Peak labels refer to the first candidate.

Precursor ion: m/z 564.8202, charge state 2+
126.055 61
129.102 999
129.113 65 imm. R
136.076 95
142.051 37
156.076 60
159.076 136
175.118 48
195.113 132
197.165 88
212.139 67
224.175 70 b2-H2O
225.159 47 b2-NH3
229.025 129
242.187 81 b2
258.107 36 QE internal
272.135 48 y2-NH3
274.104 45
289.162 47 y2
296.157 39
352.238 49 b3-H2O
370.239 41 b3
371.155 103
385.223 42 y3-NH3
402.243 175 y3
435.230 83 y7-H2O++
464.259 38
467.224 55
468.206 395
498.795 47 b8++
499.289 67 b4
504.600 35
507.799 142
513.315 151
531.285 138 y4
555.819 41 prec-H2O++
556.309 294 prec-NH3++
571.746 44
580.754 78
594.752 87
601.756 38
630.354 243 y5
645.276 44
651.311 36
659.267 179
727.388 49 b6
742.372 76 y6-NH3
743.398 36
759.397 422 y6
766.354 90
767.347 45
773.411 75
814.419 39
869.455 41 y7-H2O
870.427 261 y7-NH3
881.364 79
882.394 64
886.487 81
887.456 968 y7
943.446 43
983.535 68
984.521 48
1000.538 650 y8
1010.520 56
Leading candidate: KLQEVEIRN
Estimated confidence: 99%
Modified residues: none
Chemical formula: C48H85N15O16
Monoisotopic mass: 1127.6299 Da
Bonds covered: 8 of 8
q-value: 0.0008
Residues the ladder does not order: none

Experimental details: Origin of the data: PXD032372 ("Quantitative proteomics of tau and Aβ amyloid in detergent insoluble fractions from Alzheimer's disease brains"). Sample source (organism): Homo sapiens. Digest: Lys-N. Acquisition: HCD on Orbitrap Eclipse.